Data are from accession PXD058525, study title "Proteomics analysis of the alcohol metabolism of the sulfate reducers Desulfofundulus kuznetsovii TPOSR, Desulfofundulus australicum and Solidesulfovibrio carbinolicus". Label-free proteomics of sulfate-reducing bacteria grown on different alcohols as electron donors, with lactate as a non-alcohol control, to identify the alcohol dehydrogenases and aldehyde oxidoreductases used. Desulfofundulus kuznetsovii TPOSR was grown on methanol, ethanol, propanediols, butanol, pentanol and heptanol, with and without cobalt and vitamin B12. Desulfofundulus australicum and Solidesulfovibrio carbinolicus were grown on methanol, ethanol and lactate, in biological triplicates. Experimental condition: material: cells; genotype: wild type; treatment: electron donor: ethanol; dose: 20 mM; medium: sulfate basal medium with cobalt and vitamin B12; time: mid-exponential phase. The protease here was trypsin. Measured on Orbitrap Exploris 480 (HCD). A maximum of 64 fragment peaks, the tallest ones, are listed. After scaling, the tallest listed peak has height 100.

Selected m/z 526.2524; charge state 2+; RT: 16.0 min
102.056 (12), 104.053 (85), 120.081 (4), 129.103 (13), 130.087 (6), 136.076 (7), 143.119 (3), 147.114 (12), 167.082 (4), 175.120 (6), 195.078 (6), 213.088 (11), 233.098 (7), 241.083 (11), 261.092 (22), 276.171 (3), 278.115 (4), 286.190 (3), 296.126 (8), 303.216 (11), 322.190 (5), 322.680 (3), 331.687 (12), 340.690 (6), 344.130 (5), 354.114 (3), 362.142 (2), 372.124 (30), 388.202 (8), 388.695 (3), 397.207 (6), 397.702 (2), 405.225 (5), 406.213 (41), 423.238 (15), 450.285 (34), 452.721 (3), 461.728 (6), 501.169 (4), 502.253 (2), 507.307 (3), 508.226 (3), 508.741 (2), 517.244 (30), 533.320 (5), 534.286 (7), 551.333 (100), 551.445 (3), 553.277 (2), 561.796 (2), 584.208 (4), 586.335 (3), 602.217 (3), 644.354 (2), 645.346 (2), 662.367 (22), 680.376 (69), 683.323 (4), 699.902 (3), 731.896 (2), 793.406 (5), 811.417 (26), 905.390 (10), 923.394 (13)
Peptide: [-17.0265]-QEMETFRK, 99%
PTMs: cyclisation to pyroglutamate on the N-terminus; Formula: C45H70N12O15S; Calculated monoisotopic mass: 1050.4804 Da; Bonds covered: 6 of 7; Neutral mass: 1050.490 Da; Stretches of unproven order: Q1-E2
Ion assignments: y4 551.333; imm. M 104.053; y5 680.376; y6(2+) 406.213; y3 450.285; precursor-H2O(2+) 517.244; b3 372.124; y6 811.417; int EM 261.092; y5-H2O 662.367; y1-H2O 129.103; imm. E 102.056; y5-H2O(2+) 331.687; y1 147.114; b2 241.083; y2 303.216; a2 213.088; b7 905.390; int EM-CO 233.098; y6-H2O(2+) 397.207; y7-H2O(2+) 461.728; y5(2+) 340.690; y1-NH3 130.087; int TFR 405.225; y4-H2O 533.320; a3 344.130; y6-H2O 793.406; b4 501.169; b5-H2O 584.208; imm. F 120.081; y4(2+) 276.171; b3-H2O 354.114; b5 602.217; y2-NH3 286.190; int MET 362.142; y6-NH3(2+) 397.702